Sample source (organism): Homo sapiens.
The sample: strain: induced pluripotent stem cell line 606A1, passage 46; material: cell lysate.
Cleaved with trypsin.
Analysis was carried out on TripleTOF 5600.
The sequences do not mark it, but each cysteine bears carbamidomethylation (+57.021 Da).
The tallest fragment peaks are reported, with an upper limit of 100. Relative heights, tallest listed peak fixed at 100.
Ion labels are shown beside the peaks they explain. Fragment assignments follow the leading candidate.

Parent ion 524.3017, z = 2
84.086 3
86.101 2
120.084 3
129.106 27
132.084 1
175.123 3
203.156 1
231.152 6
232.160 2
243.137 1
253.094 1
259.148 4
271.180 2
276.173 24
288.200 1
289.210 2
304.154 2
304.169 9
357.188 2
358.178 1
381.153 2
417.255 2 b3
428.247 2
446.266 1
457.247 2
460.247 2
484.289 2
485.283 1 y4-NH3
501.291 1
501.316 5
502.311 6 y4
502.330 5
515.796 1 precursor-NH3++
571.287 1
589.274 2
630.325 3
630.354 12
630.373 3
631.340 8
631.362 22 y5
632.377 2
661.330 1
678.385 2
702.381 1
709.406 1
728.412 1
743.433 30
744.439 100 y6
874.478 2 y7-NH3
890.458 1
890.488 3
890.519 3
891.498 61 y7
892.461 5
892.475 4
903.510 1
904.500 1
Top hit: RFLEQRAK
Confidence in the match: 90%
Runners-up: n/a
PTMs: none
Chemical formula: C46H78N16O12
Calculated mass: 1046.5985 Da
Explained intensity: 49%
Bonds covered: 4 of 7
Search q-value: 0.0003
Source protein: Abnormal spindle-like microcephaly-associated protein (ASPM, Q8IZT6)
Protein positions: 3098-3105
Species: Homo sapiens